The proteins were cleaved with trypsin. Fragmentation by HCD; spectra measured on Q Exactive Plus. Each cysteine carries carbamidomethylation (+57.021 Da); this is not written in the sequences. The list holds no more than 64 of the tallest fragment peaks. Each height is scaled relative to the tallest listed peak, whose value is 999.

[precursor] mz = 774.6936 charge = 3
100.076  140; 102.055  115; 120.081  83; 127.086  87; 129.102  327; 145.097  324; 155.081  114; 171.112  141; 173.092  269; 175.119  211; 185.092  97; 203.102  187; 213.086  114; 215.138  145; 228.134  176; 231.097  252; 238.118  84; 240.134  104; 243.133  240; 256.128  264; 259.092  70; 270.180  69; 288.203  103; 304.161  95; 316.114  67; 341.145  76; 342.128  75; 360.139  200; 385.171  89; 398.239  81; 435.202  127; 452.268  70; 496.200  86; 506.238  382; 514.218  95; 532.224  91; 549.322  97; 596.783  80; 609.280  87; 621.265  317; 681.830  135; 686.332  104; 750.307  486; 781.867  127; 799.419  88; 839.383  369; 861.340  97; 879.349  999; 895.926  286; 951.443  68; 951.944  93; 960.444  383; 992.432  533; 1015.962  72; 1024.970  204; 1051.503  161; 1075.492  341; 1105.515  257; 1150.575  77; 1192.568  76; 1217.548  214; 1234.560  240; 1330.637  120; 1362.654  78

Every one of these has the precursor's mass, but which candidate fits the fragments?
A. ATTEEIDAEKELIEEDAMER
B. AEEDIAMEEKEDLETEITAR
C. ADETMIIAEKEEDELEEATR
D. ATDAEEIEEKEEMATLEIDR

ATTEEIDAEKELIEEDAMER, choice A. The b and y ions that match come to 23 for A, 2 for B, 2 for C and 3 for D.

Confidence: 0.99
Annotated peaks:
- 175.119: y1 +R
- 304.161: y2 +E
- 435.202: y3 +M
- 506.238: y4 +A
- 621.265: y5 +D
- 750.307: y6 +E
- 879.349: y7 +E
- 992.432: y8 +I
- 1105.515: y9 +L
- 1234.560: y10 +E
- 1362.654: y11 +K
- 681.830: y11++
- 781.867: y13++ +AE
- 839.383: y14++ +D
- 895.926: y15++ +I
- 960.444: y16++ +E
- 1024.970: y17++ +E
- 1075.492: y18++ +T
- 173.092: b2 +AT
- 532.224: b5 +TEE
- 1217.548: b11
- 609.280: b11++
- 1330.637: b12 +L
- 861.340: y7-H2O
- 951.443: y16-H2O++
- 1015.962: y17-H2O++
- 155.081: b2-H2O
- 256.128: b3-H2O
- 385.171: b4-H2O
- 514.218: b5-H2O
- 145.097: a2
- 185.092: int TT-H2O
- 203.102: int TT
- 213.086: int TE-H2O
- 215.138: int EI-CO
- 231.097: int TE
- 243.133: int EI
- 259.092: int EE
- 316.114: int DAE
- 342.128: int TEE-H2O
- 360.139: int TEE
- 102.055: E immonium
- 951.944: y16-H2O++ iso1